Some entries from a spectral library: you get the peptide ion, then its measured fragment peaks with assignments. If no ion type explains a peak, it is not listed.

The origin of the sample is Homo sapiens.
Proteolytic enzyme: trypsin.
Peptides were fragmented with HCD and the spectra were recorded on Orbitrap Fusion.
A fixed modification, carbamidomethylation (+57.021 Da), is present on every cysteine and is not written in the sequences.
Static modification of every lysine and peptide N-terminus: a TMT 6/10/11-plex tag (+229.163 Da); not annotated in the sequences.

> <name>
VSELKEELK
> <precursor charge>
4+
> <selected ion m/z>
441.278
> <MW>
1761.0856
#m/z|height [%]|annotation
230.169|100|cleaved tag
241.080|5|internal EE-H2O
245.183|5|y2++
259.094|5|internal EE
301.242|6|a1
329.238|16|b1
376.275|90|y1
398.258|7|b2-H2O
416.269|22|b2
487.303|10|internal KE
489.358|47|y2
499.326|9|b5-H2O++
499.821|3|b5-NH3++
508.329|63|b5++
517.317|19|a3
527.301|5|b3-H2O
543.847|5|y5-H2O++
544.336|2|y5-NH3++
545.311|78|b3
552.856|15|y5++
572.851|37|b6++
600.390|10|y3-H2O
616.350|3|internal KEE
618.400|14|y3
637.374|11|b7++
729.431|5|y4-H2O
747.447|8|y4
Conf.: 0.99

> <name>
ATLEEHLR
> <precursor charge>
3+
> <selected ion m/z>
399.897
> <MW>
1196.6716
#m/z|height [%]|annotation
158.092|11|y1-NH3
175.118|65|y1
213.135|27|y3++
230.169|75|cleaved tag
249.098|17|internal EH-H2O
251.148|8|internal HL
267.107|9|internal EH
268.650|9|y4-H2O++
271.176|8|y2-NH3
273.212|17|a1
288.201|43|y2
301.206|44|b1
333.174|7|y5-H2O++
374.260|15|a2
384.245|9|b2-H2O
402.256|100|b2
408.235|7|y3-NH3
425.260|36|y3
487.340|15|a3
497.326|6|b3-H2O
515.336|37|b3
536.286|7|y4-H2O
554.301|24|y4
644.383|21|b4
665.339|12|y5-H2O
666.332|8|y5-NH3
683.349|20|y5
773.430|5|b5
796.426|7|y6
Conf.: 0.99